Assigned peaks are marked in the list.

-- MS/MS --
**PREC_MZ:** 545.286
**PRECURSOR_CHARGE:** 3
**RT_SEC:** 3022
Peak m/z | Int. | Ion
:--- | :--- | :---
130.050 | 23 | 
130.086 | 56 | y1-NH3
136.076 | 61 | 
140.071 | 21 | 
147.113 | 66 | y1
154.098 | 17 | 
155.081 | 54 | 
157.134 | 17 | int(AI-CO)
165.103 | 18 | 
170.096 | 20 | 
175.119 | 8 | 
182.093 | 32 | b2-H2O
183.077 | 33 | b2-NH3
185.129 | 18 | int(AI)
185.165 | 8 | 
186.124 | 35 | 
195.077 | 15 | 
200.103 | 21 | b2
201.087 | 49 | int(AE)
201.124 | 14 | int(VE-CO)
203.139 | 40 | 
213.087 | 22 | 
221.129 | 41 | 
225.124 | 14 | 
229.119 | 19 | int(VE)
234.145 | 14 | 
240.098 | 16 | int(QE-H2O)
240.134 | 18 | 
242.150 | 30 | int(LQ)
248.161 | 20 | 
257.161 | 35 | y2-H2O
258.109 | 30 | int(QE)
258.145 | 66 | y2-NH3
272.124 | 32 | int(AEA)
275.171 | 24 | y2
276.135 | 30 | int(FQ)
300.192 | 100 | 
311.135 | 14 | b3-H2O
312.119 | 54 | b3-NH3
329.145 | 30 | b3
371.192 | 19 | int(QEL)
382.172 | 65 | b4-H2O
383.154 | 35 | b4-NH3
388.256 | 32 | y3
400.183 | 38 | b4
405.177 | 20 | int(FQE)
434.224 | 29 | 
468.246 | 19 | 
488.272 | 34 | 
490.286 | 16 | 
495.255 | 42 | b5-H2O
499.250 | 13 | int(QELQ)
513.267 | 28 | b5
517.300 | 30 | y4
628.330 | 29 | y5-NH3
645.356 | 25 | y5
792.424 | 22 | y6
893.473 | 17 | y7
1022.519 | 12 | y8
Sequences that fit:
* QAEAIVETFQELQK, 99%
Chemical formula: C72H116N18O25
Theoretical neutral mass: 1632.8359 Da
Share of listed intensity explained: 63%
Backbone bonds with an ion: 12 of 13

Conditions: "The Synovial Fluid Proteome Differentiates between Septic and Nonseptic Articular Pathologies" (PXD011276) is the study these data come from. The specimen is from Equus caballus. Experimental condition: material: synovial fluid; health: osteoarthritis; extract: ProteoMiner low-abundance protein enrichment, on-bead tryptic digest. Protein cleavage by trypsin. Tandem mass spectra were obtained on Q Exactive.